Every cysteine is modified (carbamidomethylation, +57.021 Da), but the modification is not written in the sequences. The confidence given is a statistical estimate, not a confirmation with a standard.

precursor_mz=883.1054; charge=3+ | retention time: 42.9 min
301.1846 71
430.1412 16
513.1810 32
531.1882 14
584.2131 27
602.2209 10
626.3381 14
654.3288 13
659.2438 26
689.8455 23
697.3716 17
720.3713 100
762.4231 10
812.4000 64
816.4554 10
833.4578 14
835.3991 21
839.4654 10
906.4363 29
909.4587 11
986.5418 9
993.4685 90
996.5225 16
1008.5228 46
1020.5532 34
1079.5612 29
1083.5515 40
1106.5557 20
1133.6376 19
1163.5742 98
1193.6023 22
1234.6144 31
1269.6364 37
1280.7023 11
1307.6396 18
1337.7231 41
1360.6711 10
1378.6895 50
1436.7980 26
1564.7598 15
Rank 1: LFDHLADPVANNAWSYATNFVPGK, 0.99
Calculated mass: 2646.2867 Da; Precursor error: +2.9 ppm; Explained intensity: 38%; Bonds covered: 13 of 23; Termini: one end was not made by the enzyme
Peak labels:
626.3381  b5
654.3288  b12 2+
689.8455  b13 2+
697.3716  b6
762.4231  y7
812.4000  b7
833.4578  y8
909.4587  b8
996.5225  y9
1008.5228  b9
1079.5612  b10
1083.5515  y10
1193.6023  b11
1269.6364  y11
1307.6396  b12
1360.6711  b13-H2O
1378.6895  b13
1564.7598  b14

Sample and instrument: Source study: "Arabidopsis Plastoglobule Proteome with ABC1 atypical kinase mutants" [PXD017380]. Origin (species): Arabidopsis thaliana. Sample conditions: strain: Col-0; time: 2.5 weeks growth; medium: soil, 16 hour photoperiod. The digestion used trypsin. The mass spectrometer was Q Exactive.